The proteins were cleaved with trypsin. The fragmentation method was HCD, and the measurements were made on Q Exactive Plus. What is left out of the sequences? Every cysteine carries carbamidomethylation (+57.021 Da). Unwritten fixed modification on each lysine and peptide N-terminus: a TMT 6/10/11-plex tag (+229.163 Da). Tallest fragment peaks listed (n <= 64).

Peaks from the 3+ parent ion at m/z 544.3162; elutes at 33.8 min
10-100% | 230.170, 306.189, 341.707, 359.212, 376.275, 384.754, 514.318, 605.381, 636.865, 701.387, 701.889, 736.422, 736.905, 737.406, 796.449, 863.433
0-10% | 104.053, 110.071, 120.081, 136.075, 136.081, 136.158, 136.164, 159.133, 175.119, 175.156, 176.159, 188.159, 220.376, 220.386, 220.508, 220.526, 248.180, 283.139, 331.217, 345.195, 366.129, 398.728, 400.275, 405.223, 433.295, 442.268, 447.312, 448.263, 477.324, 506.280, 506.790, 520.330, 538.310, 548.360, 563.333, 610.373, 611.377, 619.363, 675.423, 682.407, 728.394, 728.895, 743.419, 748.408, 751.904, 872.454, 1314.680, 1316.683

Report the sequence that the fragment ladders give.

The precursor at m/z 544.3162, charge 3+, has a neutral mass of 1629.927 Da.

Stepping through the y ions from the C-terminus, beginning from water plus a proton (19.018):
y1 376.275: +357.257 = K(+229.16)
y2 477.324: +101.049 = T
y3 548.360: +71.036 = A
y4 605.381: +57.021 = G
y5 736.422: +131.041 = M
How far from the last y ion to MH+? 894.51 = a stretch of undetermined residues

We read the b series from the N-terminus, starting from a proton (1.007):
b2 400.275: +399.268 = possibly A + V, or G + L/I, after taking off the terminal +229.16 (order not shown)
b3 514.318: +114.043 = N
b4 611.377: +97.059 = P
b5 682.407: +71.030 = A
b6 796.449: +114.042 = N

Across the two ladders, b 796.449 to the complement of y 736.422: 99.07 = V

Combined: [399.268]NPANVMGATK. These steps give only the mass of each gap.

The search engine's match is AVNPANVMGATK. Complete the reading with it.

399.268 = [TMT6plex]-AV (calculated 399.268)
The peptide's calculated mass is 1629.928 Da.

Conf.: near certain
Fragment assignments:
- 376.275: y1
- 477.324: y2
- 548.360: y3
- 605.381: y4
- 736.422: y5
- 400.275: b2
- 514.318: b3
- 611.377: b4
- 682.407: b5
- 796.449: b6
- 538.310: precursor-H2O(3+)
- 283.139: internal NPA
- 104.053: immonium M
- 230.170: tag ion